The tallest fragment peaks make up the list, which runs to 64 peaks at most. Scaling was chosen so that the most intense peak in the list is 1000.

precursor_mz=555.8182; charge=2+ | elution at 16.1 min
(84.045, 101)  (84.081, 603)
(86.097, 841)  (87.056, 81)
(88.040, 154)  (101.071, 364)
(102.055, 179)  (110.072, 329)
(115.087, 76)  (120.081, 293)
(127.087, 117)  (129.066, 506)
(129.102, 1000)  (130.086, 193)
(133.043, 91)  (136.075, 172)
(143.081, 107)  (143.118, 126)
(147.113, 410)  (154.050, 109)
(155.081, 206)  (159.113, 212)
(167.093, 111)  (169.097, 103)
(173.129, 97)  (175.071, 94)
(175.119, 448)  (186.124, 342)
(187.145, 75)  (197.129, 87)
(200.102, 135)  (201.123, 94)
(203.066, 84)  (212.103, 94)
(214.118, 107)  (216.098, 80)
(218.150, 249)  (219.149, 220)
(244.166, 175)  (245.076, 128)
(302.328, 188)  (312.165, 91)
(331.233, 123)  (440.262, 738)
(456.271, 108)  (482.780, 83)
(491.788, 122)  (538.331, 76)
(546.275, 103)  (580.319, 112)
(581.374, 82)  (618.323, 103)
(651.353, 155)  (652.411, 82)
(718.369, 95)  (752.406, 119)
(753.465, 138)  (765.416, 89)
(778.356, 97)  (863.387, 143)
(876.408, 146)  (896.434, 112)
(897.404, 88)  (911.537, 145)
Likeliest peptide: GAAGTTAHIIAK
Estimated confidence: high, 99%
Mods: none | Elemental formula: C48H83N15O15 | Matched intensity: 45% | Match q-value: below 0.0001 | Order not shown by the fragments: G1-A2, G4-T5, H8-I9
Fragment assignments:
imm K-NH3: 84.081
imm L/I: 86.097
a2+: 101.071
imm H: 110.072
b2+: 129.066
y1-H2O+: 129.102
y1-NH3+: 130.086
y1+: 147.113
b3+: 200.102
y2-NH3+: 201.123
y2+: 218.150
y3+: 331.233
y9++: 456.271
y10-H2O++: 482.780
y10++: 491.788
y5+: 581.374
y6+: 652.411
y7+: 753.465
y9+: 911.537

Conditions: This sample is of Giardia duodenalis assemblage B origin. Trophozoite pellets lysed in 8 M urea, reduced, alkylated, acetone precipitated, trypsin digested; 500 ng injected in triplicate on EASY-nLC 1000 C18 60 min gradient, Q Exactive HF, top-15 data-dependent acquisition. The sample: strain: WBC6; material: trophozoites; genotype: wild type (untransfected); medium: modified TYI-S-33. Cleavage enzyme: trypsin. The fragmentation method was HCD, and the measurements were made on Q Exactive HF.